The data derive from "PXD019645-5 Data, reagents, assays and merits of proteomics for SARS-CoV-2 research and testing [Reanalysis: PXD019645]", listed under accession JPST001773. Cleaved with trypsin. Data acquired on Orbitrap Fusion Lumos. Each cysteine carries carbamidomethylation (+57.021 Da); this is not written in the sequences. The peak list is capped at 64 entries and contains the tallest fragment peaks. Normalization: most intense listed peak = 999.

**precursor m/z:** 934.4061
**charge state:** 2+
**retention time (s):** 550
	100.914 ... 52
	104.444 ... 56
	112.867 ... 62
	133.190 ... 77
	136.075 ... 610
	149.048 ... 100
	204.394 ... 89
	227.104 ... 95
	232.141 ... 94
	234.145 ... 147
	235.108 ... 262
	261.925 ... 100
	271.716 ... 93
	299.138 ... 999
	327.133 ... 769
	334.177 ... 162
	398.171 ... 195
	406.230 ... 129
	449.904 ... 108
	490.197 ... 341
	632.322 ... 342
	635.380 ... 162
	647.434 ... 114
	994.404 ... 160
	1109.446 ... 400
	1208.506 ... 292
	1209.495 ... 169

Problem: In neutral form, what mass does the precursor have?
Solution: Subtract 1.00728 from the m/z and multiply the result by 2: 1866.798 Da.

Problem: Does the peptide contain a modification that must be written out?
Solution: The answer is no.

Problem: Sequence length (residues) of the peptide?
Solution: Its length is 16 residues.

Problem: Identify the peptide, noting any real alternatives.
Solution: YYYAVVDCDSPETASK [99%]

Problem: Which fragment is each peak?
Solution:
  299.138 a2
  327.133 b2
  136.075 Y immonium
  1109.446 y10
  632.322 y6
  490.197 b3
  1208.506 y11
  235.108 int(YA)
  398.171 int(YYA)
  334.177 int(YAV)
  994.404 y9
  234.145 y2
  406.230 y4
  227.104 int(PE)

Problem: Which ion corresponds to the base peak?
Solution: That's a2 at m/z 299.138, in other words the first 2 residues (YY), charge 1+, minus CO.